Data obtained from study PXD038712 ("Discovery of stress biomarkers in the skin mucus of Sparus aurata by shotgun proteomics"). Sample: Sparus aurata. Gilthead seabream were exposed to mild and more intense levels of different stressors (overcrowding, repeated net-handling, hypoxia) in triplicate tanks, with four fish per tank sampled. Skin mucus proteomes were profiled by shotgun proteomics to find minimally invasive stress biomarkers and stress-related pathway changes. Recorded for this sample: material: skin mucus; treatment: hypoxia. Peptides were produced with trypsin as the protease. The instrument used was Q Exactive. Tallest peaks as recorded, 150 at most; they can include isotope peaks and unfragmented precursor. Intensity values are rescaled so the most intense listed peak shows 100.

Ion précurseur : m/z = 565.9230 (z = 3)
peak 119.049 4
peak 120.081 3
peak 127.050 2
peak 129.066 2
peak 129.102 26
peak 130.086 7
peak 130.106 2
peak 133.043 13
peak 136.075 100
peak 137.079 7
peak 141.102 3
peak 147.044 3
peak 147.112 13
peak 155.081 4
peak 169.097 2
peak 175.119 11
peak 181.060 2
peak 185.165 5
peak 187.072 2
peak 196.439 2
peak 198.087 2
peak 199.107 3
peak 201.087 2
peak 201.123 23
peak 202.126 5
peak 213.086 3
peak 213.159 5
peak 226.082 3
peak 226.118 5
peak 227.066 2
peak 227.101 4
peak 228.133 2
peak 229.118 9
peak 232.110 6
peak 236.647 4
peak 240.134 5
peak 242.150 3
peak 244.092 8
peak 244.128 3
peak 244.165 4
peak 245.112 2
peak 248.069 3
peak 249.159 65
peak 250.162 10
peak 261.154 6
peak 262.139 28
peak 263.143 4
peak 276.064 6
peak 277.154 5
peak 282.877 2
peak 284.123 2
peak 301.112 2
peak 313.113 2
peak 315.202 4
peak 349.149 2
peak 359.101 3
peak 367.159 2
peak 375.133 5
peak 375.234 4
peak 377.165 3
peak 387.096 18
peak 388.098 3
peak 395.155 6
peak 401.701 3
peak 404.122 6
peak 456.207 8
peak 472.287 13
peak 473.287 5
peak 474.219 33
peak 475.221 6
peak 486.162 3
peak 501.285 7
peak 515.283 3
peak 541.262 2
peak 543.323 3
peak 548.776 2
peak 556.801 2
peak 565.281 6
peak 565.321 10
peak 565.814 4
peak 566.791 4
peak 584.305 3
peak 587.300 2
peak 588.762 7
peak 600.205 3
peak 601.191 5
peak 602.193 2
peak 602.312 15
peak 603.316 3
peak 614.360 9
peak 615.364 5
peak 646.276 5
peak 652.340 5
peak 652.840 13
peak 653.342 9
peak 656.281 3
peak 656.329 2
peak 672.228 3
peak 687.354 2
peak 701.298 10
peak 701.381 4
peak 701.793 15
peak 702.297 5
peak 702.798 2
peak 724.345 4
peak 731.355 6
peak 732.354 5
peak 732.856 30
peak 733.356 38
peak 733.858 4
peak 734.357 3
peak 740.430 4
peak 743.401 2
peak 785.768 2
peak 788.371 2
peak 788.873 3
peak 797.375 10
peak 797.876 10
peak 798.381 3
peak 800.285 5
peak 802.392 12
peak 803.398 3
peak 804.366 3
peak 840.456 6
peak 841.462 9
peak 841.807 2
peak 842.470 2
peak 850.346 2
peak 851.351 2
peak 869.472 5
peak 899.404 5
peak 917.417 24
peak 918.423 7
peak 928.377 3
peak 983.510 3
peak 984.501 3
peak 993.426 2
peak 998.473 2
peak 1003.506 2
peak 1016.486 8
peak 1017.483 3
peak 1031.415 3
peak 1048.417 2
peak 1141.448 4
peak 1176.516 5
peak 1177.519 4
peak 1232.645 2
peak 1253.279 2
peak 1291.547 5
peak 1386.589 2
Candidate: YIQDC(+57.02)VDAEKPDDK
Chance of being right: 0.99
Mods: carbamidomethylation on C5; Theoretical neutral mass: 1694.7458 Da; Mass error: +0.8 ppm; Matched intensity: 52%; Bond coverage: 12 of 13; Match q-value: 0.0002; Protein match: Plakophilin 1b (PKP1, A0A671YUV4); Protein positions: 459-472; Protein's organism: Sparus aurata; Stretches of unproven order: Y1-I2
Assignments:
m/z 129.102: y(1)-H2O
m/z 130.086: y(1)-NH3
m/z 130.106: y(1)-H2O iso1
m/z 133.043: immonium C(cam)
m/z 136.075: immonium Y
m/z 137.079: immonium Y iso1
m/z 147.112: y(1)
m/z 187.072: DA internal
m/z 201.087: AE internal
m/z 213.086: PD internal
m/z 242.150: IQ internal
m/z 244.092: QD internal
m/z 244.128: y(2)-H2O
m/z 245.112: y(2)-NH3
m/z 248.069: DC(+57.02)-CO internal
m/z 249.159: a(2)
m/z 250.162: a(2) iso1
m/z 262.139: y(2)
m/z 263.143: y(2) iso1
m/z 276.064: DC(+57.02) internal
m/z 277.154: b(2)
m/z 375.133: DC(+57.02)V internal
m/z 377.165: y(3)
m/z 401.701: y(7)++
m/z 404.122: QDC(+57.02) internal
m/z 456.207: y(4)-H2O
m/z 474.219: y(4)
m/z 475.221: y(4) iso1
m/z 584.305: y(5)-H2O
m/z 588.762: y(10)++
m/z 602.312: y(5)
m/z 603.316: y(5) iso1
m/z 646.276: y(11)++
m/z 701.298: y(12)-H2O++
m/z 701.793: y(12)-NH3++
m/z 702.297: y(12)-NH3++ iso1
m/z 702.798: y(12)-NH3++ iso2
m/z 731.355: y(6)
m/z 732.354: y(6) iso1
m/z 802.392: y(7)
m/z 803.398: y(7) iso1
m/z 899.404: y(8)-H2O
m/z 917.417: y(8)
m/z 918.423: y(8) iso1
m/z 998.473: y(9)-H2O
m/z 1016.486: y(9)
m/z 1017.483: y(9) iso1
m/z 1176.516: y(10)
m/z 1177.519: y(10) iso1
m/z 1291.547: y(11)
Probable second peptide in the scan: VEC(+57.02)GSRYPEAAPTVR/3 at m/z 564.61, with y(1) 175.119, b(2) 229.118, y(3) 375.234, y(4) 472.287, y(5) 543.323, y(6) 614.360, y(7) 743.401, y(8) 840.456